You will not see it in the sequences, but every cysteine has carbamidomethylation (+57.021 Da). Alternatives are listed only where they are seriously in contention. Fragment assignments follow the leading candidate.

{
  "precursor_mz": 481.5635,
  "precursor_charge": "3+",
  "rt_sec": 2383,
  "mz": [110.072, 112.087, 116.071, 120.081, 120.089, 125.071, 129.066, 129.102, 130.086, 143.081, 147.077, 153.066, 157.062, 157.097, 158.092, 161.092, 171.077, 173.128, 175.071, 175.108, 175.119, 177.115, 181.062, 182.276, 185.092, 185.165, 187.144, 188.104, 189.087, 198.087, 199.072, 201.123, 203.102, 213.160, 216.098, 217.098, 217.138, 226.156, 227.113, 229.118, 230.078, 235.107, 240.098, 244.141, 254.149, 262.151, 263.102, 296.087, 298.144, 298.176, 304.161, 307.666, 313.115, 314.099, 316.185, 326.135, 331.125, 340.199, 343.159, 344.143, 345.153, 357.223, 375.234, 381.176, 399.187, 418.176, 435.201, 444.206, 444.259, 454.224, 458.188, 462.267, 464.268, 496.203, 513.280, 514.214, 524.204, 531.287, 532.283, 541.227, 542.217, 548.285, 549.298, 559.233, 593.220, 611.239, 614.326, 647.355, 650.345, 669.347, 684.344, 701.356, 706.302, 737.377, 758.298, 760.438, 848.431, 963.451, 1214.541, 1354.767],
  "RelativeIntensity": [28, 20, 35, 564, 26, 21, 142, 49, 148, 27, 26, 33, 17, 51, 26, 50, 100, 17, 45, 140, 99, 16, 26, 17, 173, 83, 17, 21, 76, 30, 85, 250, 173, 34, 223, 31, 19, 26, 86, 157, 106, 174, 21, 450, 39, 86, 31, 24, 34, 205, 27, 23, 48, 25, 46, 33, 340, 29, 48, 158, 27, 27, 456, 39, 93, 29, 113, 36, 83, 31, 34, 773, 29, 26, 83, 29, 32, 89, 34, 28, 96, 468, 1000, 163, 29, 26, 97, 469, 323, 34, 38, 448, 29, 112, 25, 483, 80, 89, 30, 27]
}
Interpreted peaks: 175.119 (y1 +R) | 262.151 (y2 +S) | 375.234 (y3 +L) | 462.267 (y4 +S) | 549.298 (y5 +S) | 650.345 (y6 +T) | 737.377 (y7 +S) | 216.098 (b2 +TN) | 331.125 (b3 +D) | 444.206 (b4 +L) | 559.233 (b5 +D) | 706.302 (b6 +F) | 158.092 (y1-17) | 244.141 (y2-18) | 357.223 (y3-18) | 444.259 (y4-18) | 531.287 (y5-18) | 198.087 (b2-18) | 199.072 (b2-17) | 313.115 (b3-18) | 314.099 (b3-17) | 541.227 (b5-18) | 188.104 (a2) | 147.077 (int. SS-28) | 157.062 (int. SS-18) | 161.092 (int. ST-28) | 171.077 (int. ST-18) | 173.128 (int. SL-28) | 175.071 (int. SS) | 189.087 (int. ST) | 201.123 (int. SL) | 217.098 (int. FS-18) | 229.118 (int. DL) | 230.078 (int. ND) | 235.107 (int. FS) | 263.102 (int. DF) | 343.159 (int. NDL) | 344.143 (int. DLD) | 458.188 (int. NDLD) | 112.087 (Imm-R-17) | 120.081 (Imm-F)
Best hit: TNDLDFSTSSLSR (confidence 0.99)
Mods: none
Monoisotopic mass: 1441.6685 Da
Matched intensity: 57%
Bond coverage: 11 of 12
From protein: Zinc finger MYM-type protein 5 (ZMYM5, Q9UJ78)
Position in protein: 150-162
Taxon: Homo sapiens
Measured neutral mass: 1441.669 Da
Order not fixed by the main ion series: T1-N2

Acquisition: The material is from Homo sapiens. Digestion of the proteins employed trypsin. Method used for fragmentation: HCD.